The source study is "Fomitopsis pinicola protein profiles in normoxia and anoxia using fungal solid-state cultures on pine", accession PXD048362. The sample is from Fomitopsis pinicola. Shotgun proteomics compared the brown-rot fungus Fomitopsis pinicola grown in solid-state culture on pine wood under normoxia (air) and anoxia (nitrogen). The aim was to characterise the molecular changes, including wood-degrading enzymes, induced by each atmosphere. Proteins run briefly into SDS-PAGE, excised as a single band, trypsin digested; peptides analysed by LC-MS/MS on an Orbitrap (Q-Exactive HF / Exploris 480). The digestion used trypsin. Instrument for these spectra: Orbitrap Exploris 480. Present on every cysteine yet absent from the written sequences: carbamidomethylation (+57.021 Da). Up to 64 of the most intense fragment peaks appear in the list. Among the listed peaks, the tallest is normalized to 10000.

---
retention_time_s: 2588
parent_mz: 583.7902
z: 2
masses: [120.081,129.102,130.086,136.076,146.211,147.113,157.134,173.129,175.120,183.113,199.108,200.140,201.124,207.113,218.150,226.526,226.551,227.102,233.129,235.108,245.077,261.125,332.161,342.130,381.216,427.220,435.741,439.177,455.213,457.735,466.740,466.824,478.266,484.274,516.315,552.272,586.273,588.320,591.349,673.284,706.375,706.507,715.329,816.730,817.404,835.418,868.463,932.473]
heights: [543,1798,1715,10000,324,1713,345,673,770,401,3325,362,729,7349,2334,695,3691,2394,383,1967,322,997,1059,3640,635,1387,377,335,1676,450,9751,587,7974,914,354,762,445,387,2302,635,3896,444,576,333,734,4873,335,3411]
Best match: YAPEDIPYAK (65%); alternatively YAPEDLPYAK (30%)
These differ only by I and L, which have the same mass.
Observed mass: 1165.566 Da
Explained peaks (best match): y1-18 (129.10), y1-17 (130.09), imm(Y) (136.08), y1 (147.11), int. PE-28 (199.11), y2-18 (200.14), y2-17 (201.12), a2 (207.11), y2 (218.15), int. PE (227.10), int. PY-28 (233.13), b2 (235.11), int. ED (245.08), int. PY (261.13), b3 (332.16), int. PED (342.13), y3 (381.22), int. PEDI (455.21), y8-18^2 (457.74), y8^2 (466.74), y4 (478.27), y5 (591.35), y6 (706.38), int. PEDIPY (715.33), y7-18 (817.40), y7 (835.42), y8 (932.47)